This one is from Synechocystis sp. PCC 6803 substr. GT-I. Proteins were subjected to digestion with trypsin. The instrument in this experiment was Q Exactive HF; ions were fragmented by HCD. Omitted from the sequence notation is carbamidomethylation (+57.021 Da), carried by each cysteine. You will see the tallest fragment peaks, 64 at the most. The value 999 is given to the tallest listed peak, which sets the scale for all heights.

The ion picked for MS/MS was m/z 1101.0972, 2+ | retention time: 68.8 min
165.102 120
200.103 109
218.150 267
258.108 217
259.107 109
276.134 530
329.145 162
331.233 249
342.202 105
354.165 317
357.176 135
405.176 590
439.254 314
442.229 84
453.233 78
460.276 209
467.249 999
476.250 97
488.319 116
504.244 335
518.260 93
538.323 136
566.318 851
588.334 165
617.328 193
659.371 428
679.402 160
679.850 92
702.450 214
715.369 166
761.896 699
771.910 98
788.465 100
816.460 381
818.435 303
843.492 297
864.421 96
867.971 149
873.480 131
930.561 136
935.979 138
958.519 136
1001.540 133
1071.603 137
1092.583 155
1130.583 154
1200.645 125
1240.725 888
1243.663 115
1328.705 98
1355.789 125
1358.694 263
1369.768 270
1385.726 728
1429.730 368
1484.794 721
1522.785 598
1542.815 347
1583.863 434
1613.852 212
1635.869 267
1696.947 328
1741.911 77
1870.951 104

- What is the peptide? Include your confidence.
  (-17.03)-QELLVIHGQELDAIAQELAK (prob. 99%)

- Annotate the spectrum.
  200.103	int AQ
218.150	y2
258.108	int QE
329.145	int AQE
331.233	y3
354.165	b3
439.254	a4
442.229	int IAQE
460.276	y4
467.249	b4
538.323	a5
566.318	b5
588.334	y5
659.371	y6
679.402	b6
679.850	b12^2
715.369	b13^2
761.896	y14^2
771.910	b14^2
788.465	a7
816.460	b7
818.435	y15^2
843.492	y8
867.971	y16^2
873.480	b8
935.979	b17^2
958.519	y9
1001.540	b9
1071.603	y10
1092.583	parent-NH3^2
1130.583	b10
1200.645	y11
1243.663	b11
1328.705	y12
1358.694	b12
1385.726	y13
1429.730	b13
1522.785	y14
1542.815	b14
1613.852	b15
1635.869	y15
1741.911	b16
1870.951	b17

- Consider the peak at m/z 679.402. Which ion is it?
  Ion: b6. m/z: 679.402. Corresponds to the first 6 residues (QELLVI), charge 1+.

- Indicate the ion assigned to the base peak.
  Peak m/z 467.249 -> b4: the first 4 residues (QELL), charge 1+.

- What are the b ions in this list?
  b3, b4, b5, b6, b7, b8, b9, b10, b11, b12, b13, b14, b15, b16 and b17.